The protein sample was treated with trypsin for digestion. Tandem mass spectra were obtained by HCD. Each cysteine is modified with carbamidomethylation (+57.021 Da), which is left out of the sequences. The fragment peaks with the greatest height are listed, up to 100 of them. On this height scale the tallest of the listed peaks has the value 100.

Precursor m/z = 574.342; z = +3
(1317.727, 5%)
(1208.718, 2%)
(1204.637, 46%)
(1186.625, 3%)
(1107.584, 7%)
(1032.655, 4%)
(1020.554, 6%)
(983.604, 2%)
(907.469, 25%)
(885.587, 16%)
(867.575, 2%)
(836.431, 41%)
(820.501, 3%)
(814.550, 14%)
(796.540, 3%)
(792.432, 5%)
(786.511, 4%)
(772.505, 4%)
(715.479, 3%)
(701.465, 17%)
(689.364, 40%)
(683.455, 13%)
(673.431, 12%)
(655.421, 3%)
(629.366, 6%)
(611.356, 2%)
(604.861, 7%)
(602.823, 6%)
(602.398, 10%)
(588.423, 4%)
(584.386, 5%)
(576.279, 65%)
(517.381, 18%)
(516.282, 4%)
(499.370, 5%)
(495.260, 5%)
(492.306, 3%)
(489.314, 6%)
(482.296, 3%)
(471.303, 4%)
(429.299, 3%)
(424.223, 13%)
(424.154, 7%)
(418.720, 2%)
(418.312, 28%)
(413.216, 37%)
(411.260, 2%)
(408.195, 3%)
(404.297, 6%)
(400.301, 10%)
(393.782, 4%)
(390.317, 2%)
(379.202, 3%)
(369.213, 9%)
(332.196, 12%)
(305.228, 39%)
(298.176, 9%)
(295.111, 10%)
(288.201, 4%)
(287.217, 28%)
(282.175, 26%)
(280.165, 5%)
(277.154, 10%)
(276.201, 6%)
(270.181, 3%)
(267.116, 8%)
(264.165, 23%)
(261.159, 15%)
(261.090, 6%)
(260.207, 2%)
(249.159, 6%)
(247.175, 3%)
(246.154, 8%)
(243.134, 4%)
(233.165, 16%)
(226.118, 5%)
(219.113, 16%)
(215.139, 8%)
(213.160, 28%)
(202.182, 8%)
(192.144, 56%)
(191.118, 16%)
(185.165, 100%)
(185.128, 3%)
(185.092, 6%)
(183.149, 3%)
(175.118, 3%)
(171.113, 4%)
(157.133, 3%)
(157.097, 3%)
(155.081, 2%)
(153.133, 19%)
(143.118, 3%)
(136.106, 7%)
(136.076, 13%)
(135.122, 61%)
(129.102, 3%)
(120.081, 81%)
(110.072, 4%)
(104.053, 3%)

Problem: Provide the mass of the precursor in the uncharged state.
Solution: 1720.004 Da = 3 × (m/z − 1.00728).

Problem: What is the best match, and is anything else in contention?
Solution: VLGK(+6.02)LPSLAFLYMEK(+6.02)
Estimated probability: 0.99
Not ruled out: nothing close

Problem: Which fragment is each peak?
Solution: 104.053: M immonium, 120.081: F immonium, 135.122: y1-H2O, 136.076: Y immonium, 136.106: y1-NH3, 143.118: int. LG-CO, 153.133: y1, 157.097: int. PS-CO, 157.133: int. LA-CO, 171.113: int. LG, 185.092: int. PS, 185.128: int. LA, 185.165: a2, 191.118: int. AF-CO, 192.144: int. GK(+6.02), 213.160: b2, 219.113: int. AF, 233.165: int. FL-CO, 249.159: int. LY-CO, 261.090: int. ME, 261.159: int. FL, 264.165: y2-H2O, 267.116: int. YM-CO, 270.181: b3, 277.154: int. LY, 280.165: int. LPS-H2O, 282.175: y2, 295.111: int. YM, 298.176: int. LPS, 305.228: int. LGK(+6.02), 332.196: int. LAF, 369.213: int. PSLA, 404.297: b4, 408.195: int. LYM, 411.260: int. LPSL, 413.216: y3, 418.312: int. LGK(+6.02)L, 418.720: y6 2+, 424.154: int. YME, 424.223: int. FLY, 495.260: int. AFLY, 499.370: b5-H2O, 516.282: int. PSLAF, 517.381: b5, 576.279: y4, 602.823: y10 2+, 629.366: int. PSLAFL, 683.455: b7-H2O, 689.364: y5, 701.465: b7, 796.540: b8-H2O, 814.550: b8, 836.431: y6, 867.575: b9-H2O, 885.587: b9, 907.469: y7, 1020.554: y8, 1032.655: b10, 1107.584: y9, 1186.625: y10-H2O, 1204.637: y10, 1317.727: y11

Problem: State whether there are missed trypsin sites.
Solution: No missed cleavages.

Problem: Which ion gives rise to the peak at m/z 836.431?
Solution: The peak at m/z 836.431 is assigned to y6, which represents the last 6 residues (FLYMEK), charge 1+.

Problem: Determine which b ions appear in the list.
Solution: b2, b3, b4, b5, b7, b8, b9 and b10.

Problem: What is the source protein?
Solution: Prolargin (Prelp, Q9JK53), residues 141 to 155.